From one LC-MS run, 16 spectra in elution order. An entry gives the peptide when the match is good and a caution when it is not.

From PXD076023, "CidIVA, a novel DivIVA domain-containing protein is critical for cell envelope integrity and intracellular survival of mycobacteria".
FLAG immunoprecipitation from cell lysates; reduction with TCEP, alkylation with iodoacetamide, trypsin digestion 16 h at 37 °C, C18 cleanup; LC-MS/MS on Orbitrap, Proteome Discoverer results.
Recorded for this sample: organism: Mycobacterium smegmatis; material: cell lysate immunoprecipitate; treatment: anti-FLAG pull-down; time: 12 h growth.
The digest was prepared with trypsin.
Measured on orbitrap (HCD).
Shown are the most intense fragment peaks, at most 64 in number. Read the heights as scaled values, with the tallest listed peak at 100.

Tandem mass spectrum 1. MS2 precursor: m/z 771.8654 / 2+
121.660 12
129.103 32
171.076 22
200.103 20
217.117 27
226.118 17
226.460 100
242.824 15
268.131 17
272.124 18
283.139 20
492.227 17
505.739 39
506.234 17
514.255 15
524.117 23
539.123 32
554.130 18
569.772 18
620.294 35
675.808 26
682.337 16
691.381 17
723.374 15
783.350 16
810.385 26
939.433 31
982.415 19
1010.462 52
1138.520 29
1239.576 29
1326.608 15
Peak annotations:
217.117 y2 +TP
682.337 b6
810.385 b8 +GA
939.433 b9 +E
1010.462 b10 +A
505.739 b10++
1138.520 b11 +Q
569.772 b11++
1239.576 b12 +T
620.294 b12++
1326.608 b13 +S
129.103 a2
200.103 internal AQ
272.124 internal AEA
Potential peptides:
#1 GVPHYQGAEAQTSTP 0.99
Modifications: none | Intensity explained: 48% | Precursor neutral mass: 1541.716 Da

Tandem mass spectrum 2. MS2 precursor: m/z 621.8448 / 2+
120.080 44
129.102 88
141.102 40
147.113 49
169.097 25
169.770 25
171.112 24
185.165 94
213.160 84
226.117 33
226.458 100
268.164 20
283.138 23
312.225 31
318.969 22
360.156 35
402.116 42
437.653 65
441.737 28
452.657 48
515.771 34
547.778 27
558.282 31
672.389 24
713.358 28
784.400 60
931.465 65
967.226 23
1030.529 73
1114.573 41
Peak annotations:
147.113 y1 +K
713.358 y7
784.400 y8 +A
931.465 y9 +F
1030.529 y10 +V
515.771 y10++
213.160 b2 +IV
312.225 b3 +V
129.102 y1-H2O
185.165 a2
120.080 imm(F)
Potential peptides:
#1 IVVFAGDHGVTK 0.90
Modifications: none | Intensity explained: 49% | Precursor neutral mass: 1241.675 Da

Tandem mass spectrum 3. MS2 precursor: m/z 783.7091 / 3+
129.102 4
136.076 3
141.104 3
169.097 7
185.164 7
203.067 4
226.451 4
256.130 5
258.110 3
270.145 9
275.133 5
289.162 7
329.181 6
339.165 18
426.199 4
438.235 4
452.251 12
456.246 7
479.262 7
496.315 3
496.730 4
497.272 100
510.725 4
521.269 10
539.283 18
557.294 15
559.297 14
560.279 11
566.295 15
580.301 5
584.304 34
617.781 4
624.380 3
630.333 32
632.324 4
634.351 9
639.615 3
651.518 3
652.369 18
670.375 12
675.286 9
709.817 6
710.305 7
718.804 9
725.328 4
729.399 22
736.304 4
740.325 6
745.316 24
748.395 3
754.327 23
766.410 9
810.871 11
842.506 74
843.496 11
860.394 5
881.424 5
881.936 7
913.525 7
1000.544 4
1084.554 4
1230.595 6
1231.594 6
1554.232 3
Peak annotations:
289.162 y2 +NR
559.297 y5 +GVN
630.333 y6 +A
729.399 y7 +V
913.525 y9 +AL
1000.544 y10 +S
1230.595 y12 +DD
881.424 y17++
203.067 b2 +SD
725.328 b7
510.725 b10++ +ASH
617.781 b12++ +VD
675.286 b13++ +D
718.804 b14++ +S
754.327 b15++ +A
810.871 b16++ +L
860.394 b17++ +V
710.305 b14-NH3++
745.316 b15-H2O++
329.181 internal QTV
1231.594 y12 M+1
Potential peptides:
#1 SDGQTVHASHVDDSALVAGVNNR 0.99
Modifications: none | Intensity explained: 30% | Precursor neutral mass: 2348.105 Da

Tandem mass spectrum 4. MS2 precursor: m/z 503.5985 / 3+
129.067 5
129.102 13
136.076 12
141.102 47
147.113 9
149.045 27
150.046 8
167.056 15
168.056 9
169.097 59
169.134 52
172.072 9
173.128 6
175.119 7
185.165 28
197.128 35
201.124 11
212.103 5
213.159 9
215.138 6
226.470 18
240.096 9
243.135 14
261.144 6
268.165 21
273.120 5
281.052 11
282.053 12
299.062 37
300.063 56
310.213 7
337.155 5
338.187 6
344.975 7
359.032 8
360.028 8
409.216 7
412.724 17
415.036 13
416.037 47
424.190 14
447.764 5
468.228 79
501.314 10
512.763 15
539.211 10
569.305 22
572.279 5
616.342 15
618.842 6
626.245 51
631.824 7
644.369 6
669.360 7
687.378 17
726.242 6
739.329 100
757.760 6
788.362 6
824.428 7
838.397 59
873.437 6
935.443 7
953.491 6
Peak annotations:
175.119 y1 +R
501.314 y5
616.342 y6 +D
687.378 y7 +A
824.428 y8 +H
412.724 y8++
953.491 y9 +E
512.763 y10++ +A
569.305 y11++ +L
618.842 y12++ +V
669.360 y13++ +T
172.072 b2 +GN
273.120 b3 +T
Potential peptides:
#1 GNTVLAEHADGGVLR 0.90
Modifications: none | Intensity explained: 12% | Precursor neutral mass: 1507.774 Da

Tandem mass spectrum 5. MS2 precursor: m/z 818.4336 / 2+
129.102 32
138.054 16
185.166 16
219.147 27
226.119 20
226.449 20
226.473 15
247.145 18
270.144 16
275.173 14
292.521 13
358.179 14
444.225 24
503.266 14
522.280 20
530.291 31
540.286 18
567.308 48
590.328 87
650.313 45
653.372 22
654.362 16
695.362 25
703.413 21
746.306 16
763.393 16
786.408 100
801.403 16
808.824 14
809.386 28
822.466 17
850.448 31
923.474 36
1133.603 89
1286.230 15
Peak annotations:
786.408 y7
923.474 y8 +H
1133.603 y10 +PL
567.308 y10++
695.362 y13++ +AGQ
247.145 b2 +FV
503.266 b5 +AGQ
850.448 b8 +PLH
219.147 a2
822.466 a8
Potential peptides:
#1 FVAGQPLHPSQGIER 0.90
Modifications: none | Intensity explained: 42% | Precursor neutral mass: 1634.853 Da

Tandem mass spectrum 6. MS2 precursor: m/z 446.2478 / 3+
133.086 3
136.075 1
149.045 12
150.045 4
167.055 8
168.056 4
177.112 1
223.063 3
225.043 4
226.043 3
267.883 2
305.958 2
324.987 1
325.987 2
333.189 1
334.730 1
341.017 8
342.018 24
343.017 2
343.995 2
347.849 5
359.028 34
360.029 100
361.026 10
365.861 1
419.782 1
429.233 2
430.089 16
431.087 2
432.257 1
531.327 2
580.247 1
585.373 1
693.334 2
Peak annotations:
333.189 y3 +GTR
432.257 y4 +V
531.327 y5 +V
580.247 b6
693.334 b7 +L
Potential peptides:
#1 HAGDAQLLVVGTR 0.90
Modifications: none | Intensity explained: 3% | Precursor neutral mass: 1335.722 Da

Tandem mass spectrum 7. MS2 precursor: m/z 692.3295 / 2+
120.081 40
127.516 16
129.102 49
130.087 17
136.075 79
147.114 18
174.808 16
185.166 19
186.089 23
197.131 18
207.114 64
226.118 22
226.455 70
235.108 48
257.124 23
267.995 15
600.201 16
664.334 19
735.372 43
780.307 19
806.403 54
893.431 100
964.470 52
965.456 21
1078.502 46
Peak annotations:
664.334 y5
735.372 y6 +A
806.403 y7 +A
893.431 y8 +S
964.470 y9 +A
235.108 b2 +AY
1078.502 b11
207.114 a2
186.089 internal AN
257.124 internal ANA
136.075 imm(Y)
Potential peptides:
#1 AYANASAAMNLMR 0.99
Modifications: none | Intensity explained: 61% | Precursor neutral mass: 1382.644 Da

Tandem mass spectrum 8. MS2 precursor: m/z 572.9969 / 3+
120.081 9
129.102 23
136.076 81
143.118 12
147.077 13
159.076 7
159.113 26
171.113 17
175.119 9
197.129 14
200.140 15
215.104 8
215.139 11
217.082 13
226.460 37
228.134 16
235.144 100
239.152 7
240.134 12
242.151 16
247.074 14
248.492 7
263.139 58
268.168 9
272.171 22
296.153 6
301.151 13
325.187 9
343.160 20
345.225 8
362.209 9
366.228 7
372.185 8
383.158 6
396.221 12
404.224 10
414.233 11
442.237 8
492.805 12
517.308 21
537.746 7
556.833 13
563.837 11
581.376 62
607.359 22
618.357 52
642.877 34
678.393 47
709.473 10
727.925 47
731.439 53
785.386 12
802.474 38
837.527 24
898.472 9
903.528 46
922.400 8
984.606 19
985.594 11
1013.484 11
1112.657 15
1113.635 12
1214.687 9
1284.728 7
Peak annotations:
175.119 y1 +R
272.171 y2 +P
581.376 y5 +PVI
709.473 y6 +K
837.527 y7 +Q
984.606 y8 +F
492.805 y8++
1112.657 y10 +GA
556.833 y10++
607.359 y11++ +T
1284.728 y12 +A
642.877 y12++
678.393 y13++ +A
727.925 y14++ +V
263.139 b2 +YV
362.209 b3 +V
235.144 a2
143.118 internal VA-CO
159.076 internal TG
171.113 internal VA
197.129 internal PV
301.151 internal AATG
120.081 imm(F)
136.076 imm(Y)
Potential peptides:
#1 YVVAATGAFQKPVIPR 0.99
Modifications: none | Intensity explained: 51% | Precursor neutral mass: 1715.969 Da
Another precursor seems to contribute: AGITALTLSAAR, 2+, precursor 572.84. Ions: b3 242.151, y4 404.224, b5 414.233, y5 517.308, y6 618.357, y7 731.439, y8 802.474, y9 903.528

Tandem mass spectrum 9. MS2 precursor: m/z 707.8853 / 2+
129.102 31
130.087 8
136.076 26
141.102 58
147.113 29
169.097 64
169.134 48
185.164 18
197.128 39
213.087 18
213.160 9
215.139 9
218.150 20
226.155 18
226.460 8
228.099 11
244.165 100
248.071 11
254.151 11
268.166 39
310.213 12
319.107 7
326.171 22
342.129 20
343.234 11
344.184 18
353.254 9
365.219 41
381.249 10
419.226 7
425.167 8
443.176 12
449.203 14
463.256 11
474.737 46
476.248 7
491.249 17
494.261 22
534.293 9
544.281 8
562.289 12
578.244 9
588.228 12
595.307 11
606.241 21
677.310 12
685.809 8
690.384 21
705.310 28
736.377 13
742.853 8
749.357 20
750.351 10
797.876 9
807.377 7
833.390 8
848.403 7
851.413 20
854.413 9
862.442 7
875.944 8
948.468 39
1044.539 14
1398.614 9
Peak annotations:
147.113 y1 +K
197.128 b2 +VP
310.213 b3 +L
381.249 b4 +A
129.102 y1-H2O
130.087 y1-NH3
169.134 a2
353.254 a4
Potential peptides:
#1 VPLADVEQVC(+57.02)RK picked at isotope +1 0.55
Precursor neutral mass: 1413.756 Da (M+1 peak)

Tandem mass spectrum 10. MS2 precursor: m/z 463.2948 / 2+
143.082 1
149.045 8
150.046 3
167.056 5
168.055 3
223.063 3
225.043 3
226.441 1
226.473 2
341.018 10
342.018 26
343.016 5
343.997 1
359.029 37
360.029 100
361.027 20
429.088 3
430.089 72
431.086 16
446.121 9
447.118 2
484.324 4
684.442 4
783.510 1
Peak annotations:
484.324 y4
684.442 y6 +SI
783.510 y7 +V
143.082 b2 +AA
Potential peptides:
#1 AAVSIPVLR 0.90
Modifications: none | Intensity explained: 3% | Precursor neutral mass: 924.575 Da

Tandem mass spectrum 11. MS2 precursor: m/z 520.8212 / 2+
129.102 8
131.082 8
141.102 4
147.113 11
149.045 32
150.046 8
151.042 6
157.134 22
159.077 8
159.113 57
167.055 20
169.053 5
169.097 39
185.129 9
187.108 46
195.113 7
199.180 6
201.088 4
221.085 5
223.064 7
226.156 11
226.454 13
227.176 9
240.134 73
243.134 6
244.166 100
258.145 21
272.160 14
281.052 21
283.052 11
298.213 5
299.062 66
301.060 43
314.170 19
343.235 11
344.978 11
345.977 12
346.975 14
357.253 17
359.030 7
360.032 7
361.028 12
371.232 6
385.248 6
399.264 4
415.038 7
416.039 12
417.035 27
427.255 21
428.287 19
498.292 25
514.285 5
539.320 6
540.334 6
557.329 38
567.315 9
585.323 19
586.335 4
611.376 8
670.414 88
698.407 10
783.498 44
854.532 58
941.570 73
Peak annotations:
147.113 y1 +K
244.166 y2 +P
357.253 y3 +L
428.287 y4 +A
557.329 y5 +E
670.414 y6 +L
783.498 y7 +L
854.532 y8 +A
941.570 y9 +S
187.108 b2 +VS
258.145 b3 +A
371.232 b4 +L
129.102 y1-H2O
226.156 y2-H2O
539.320 y5-H2O
169.097 b2-H2O
240.134 b3-H2O
159.113 a2
343.235 a4
131.082 internal SA-CO
157.134 internal AL-CO
159.077 internal SA
185.129 internal AL
199.180 internal LL-CO
201.088 internal EA
227.176 internal LL
243.134 internal LE
272.160 internal SAL
298.213 internal ALL
314.170 internal LEA
427.255 internal ALLE
Potential peptides:
#1 VSALLEALPK 0.99
Modifications: none | Intensity explained: 65% | Precursor neutral mass: 1039.628 Da

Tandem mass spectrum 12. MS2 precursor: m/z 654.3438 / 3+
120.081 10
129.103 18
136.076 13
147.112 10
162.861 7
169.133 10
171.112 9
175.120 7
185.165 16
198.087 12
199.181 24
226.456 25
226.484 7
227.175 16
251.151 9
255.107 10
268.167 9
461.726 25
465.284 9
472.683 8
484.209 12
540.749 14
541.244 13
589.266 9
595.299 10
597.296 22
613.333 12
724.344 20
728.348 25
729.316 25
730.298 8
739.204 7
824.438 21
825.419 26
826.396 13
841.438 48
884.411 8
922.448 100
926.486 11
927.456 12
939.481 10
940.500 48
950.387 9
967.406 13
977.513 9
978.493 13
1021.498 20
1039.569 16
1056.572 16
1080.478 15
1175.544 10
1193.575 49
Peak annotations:
175.120 y1 +R
595.299 y5
724.344 y6 +E
922.448 y8 +PT
461.726 y8++
1021.498 y9 +V
613.333 b6
728.348 b7 +D
841.438 b8 +L
940.500 b9 +V
1039.569 b10 +V
120.081 b2-H2O++
Potential peptides:
#1 KQDIGADLVVPTEFMAAR 0.90
Modifications: none | Intensity explained: 38% | Precursor neutral mass: 1960.010 Da

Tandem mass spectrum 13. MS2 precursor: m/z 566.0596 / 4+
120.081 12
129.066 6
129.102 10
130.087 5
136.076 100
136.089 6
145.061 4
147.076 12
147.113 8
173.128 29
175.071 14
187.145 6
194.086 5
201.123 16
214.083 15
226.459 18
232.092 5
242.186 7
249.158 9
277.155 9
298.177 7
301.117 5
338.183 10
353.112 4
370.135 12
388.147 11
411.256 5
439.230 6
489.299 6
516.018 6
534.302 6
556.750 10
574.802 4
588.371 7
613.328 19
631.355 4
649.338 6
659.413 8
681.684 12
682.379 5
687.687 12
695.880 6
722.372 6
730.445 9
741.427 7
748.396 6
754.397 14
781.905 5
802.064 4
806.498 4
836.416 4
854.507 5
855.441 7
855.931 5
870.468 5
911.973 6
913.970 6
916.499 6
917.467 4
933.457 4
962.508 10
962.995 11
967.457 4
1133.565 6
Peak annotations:
147.113 y1 +K
489.299 y4 +TIQ
588.371 y5 +V
659.413 y6 +A
730.445 y7 +A
916.499 y9 +DA
201.123 b2 +SI
836.416 b8
1133.565 b11 +PAE
129.102 y1-H2O
130.087 y1-NH3
722.372 b14-NH3++
173.128 a2
Potential peptides:
#1 SIAEQGHLPAEVLDAAAVTIQK 0.90
Modifications: none | Intensity explained: 20% | Precursor neutral mass: 2260.209 Da

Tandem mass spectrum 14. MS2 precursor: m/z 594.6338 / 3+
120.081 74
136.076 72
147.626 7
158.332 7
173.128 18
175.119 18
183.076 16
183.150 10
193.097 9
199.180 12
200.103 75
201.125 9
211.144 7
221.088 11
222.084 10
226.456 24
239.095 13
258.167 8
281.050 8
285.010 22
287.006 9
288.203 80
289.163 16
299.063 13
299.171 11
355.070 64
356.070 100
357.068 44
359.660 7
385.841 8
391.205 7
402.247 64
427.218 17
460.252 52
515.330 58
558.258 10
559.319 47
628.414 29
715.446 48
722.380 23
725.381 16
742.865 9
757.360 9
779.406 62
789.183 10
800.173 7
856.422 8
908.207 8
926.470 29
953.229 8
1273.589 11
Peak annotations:
175.119 y1 +R
288.203 y2 +L
460.252 y4 +GD
559.319 y5 +V
722.380 y6 +Y
779.406 y7 +G
926.470 y8 +F
1273.589 y11 +SEM
200.103 b2 +AQ
299.171 b3 +V
725.381 b7
856.422 b8 +M
183.076 b2-NH3
183.150 internal PL-CO
211.144 internal PL
427.218 internal PLSE
558.258 internal PLSEM
120.081 imm(F)
136.076 imm(Y)
Potential peptides:
#1 AQVPLSEMFGYVGDLR 0.99
Modifications: none | Intensity explained: 49% | Precursor neutral mass: 1780.880 Da

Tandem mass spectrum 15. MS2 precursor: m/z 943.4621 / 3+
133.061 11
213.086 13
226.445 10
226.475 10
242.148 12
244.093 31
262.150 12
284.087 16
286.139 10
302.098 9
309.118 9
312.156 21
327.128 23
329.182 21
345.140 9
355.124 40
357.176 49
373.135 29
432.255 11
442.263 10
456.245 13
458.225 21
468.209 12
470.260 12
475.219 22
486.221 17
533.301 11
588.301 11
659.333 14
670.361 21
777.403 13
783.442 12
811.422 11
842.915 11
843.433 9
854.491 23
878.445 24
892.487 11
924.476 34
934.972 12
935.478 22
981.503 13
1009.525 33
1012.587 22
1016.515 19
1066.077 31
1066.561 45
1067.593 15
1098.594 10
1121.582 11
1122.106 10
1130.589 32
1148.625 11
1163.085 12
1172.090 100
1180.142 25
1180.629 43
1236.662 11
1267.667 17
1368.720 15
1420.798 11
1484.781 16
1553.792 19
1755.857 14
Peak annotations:
262.150 y2 +SR
432.255 y4 +GI
533.301 y5 +T
670.361 y6 +H
783.442 y7 +L
854.491 y8 +A
1067.593 y10 +NV
1267.667 y12 +AE
1368.720 y13 +T
1553.792 y15 +GQ
777.403 y15++
842.915 y16++ +M
1755.857 y17 +A
878.445 y17++
934.972 y18++ +I
1016.515 y19++ +Y
1172.090 y22++ +PDV
302.098 b3 +EDG
373.135 b4 +A
486.221 b5 +L
1163.085 y22-H2O++
284.087 b3-H2O
355.124 b4-H2O
468.209 b5-H2O
345.140 a4
458.225 a5
242.148 internal GAL
244.093 internal DGA
312.156 internal PDV
357.176 internal DGAL
475.219 internal PDVY
588.301 internal PDVYI
935.478 y18++ M+1
Potential peptides:
#1 EDGALPDVYIAMGQTAENVALHTGISR 0.90
Modifications: none | Intensity explained: 56% | Precursor neutral mass: 2827.364 Da

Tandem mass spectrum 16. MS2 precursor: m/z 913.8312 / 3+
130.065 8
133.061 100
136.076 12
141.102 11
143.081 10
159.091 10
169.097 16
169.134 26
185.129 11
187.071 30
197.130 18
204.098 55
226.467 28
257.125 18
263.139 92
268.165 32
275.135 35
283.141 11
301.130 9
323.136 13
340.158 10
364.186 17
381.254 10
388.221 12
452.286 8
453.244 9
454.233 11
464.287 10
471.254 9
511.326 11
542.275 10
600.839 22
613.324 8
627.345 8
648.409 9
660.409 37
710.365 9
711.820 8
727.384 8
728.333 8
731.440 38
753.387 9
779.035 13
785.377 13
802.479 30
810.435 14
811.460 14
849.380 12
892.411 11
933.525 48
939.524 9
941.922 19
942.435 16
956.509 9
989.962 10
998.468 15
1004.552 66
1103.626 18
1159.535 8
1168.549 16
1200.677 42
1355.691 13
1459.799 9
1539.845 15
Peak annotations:
660.409 y6
731.440 y7 +A
802.479 y8 +A
933.525 y9 +M
1004.552 y10 +A
1103.626 y11 +V
1200.677 y12 +P
600.839 y12++
185.129 b2 +LA
452.286 b5 +PLG
648.409 b7 +PV
811.460 b8 +Y
939.524 b9 +Q
1539.845 b16
956.509 y20-NH3++
257.125 internal QAG
268.165 internal PLG
464.287 internal PLGPV
136.076 imm(Y)
Potential peptides:
#1 LAPLGPVYQAGTLSGNPVAMAAGLTTLR 0.90
Modifications: none | Intensity explained: 36% | Precursor neutral mass: 2738.472 Da